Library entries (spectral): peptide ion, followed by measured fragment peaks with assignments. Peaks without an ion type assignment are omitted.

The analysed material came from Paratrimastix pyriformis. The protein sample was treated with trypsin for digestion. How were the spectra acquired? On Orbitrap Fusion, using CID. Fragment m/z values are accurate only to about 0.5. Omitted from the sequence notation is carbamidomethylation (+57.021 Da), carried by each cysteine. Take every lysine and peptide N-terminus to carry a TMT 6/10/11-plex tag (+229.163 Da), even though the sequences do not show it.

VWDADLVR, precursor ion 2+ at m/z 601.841
175.11 9 y1
301.28 7 a1
329.34 17 b1
370.26 3 y3-17
387.29 86 y3
388.24 4 y3 isotope
515.23 7 b2
573.26 85 y5
574.31 4 y5 isotope
592.78 17 prec-18^2
630.29 100 b3
631.39 5 b3 isotope
701.31 4 b4
816.40 97 b5
874.48 27 y7
929.49 19 b6
1028.66 28 b7
1029.78 6 b7 isotope
Assignment confidence: 99%

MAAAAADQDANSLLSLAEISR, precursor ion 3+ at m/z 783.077
262.19 25 y2
375.17 19 y3
504.11 61 y4
505.27 15 y4 isotope
537.87 12 b9^2
573.36 18 b10^2
575.32 53 y5
576.40 18 y5 isotope
630.22 7 b11^2
645.45 18 b5
665.05 76 b12-18^2
674.06 72 b12^2
688.32 22 y6
689.44 11 y6 isotope
716.32 24 b6
717.38 12 b6 isotope
721.64 100 b13-18^2
730.64 27 b13^2
775.40 62 y7
776.58 24 y7 isotope
830.86 41 b15^2
887.52 8 y17^2
888.51 31 y8
889.42 16 y8 isotope
922.90 93 y18^2 or b17^2
987.41 53 b18^2
1001.65 9 y9
Assignment confidence: 99%